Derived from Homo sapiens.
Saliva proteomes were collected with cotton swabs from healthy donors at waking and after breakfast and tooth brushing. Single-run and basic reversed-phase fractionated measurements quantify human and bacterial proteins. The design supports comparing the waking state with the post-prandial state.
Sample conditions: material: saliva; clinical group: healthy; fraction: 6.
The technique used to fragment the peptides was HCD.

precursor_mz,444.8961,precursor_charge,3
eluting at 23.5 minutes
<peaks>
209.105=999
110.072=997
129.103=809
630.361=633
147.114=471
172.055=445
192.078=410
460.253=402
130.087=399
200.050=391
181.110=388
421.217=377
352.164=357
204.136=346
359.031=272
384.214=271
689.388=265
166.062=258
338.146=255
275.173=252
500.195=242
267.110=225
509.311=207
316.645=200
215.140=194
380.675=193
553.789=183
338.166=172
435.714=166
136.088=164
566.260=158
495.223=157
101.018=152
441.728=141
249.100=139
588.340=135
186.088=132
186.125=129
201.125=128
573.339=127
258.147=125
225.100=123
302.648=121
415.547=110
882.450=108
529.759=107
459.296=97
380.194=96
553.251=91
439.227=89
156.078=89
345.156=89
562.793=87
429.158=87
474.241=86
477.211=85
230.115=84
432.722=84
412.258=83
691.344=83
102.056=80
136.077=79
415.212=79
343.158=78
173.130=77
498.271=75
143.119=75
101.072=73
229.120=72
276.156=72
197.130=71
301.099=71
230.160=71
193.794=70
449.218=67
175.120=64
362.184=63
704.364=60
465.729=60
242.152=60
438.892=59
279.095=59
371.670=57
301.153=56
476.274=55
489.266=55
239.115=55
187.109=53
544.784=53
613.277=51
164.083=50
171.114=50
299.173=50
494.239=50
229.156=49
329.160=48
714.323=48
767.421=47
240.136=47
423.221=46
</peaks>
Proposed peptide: AHEIN[Deamidated]HGIGQAGK, 99%
Modified residues: deamidation on N5 | Calculated mass: 1331.6582 Da | Share of listed intensity explained: 61% | Protein match: Suprabasin (SBSN, Q6UWP8) | Neutral mass: 1331.666 Da | Residues whose order the peaks leave open: none
Annotation: Imm-Q (101.07); Imm-E (102.06); Imm-H (110.07); y1-H2O (129.10); y1-NH3 (130.09); int. GI-CO (143.12); y1 (147.11); int. GI (171.11); a2 (181.11); int. GQ (186.09); y2-H2O (186.13); y2-NH3 (187.11); int. IN[Deamidated]-CO (201.13); y2 (204.14); b2 (209.11); int. IN[Deamidated] (229.12); int. HE-CO (239.12); int. HE-H2O (249.10); y3-NH3 (258.15); int. HE (267.11); y3 (275.17); int. IGQ (299.17); b3 (338.15); b6-H2O^2 (343.16); b6^2 (352.16); int. HEI-H2O (362.18); b7-H2O^2 (371.67); int. HEI (380.19); b7^2 (380.68); y8^2 (384.21); y12^3 (421.22); precursor-H2O^3 (438.89); precursor-H2O^3 iso1 (439.23); y9^2 (441.73); y5 (460.25); b9^2 (465.73); int. HEIN[Deamidated] (495.22); y10^2 (498.27); b10^2 (529.76); y11-H2O^2 (553.79); y11^2 (562.79); b5 (566.26); y6 (573.34); y7 (630.36); y8 (767.42); y9 (882.45)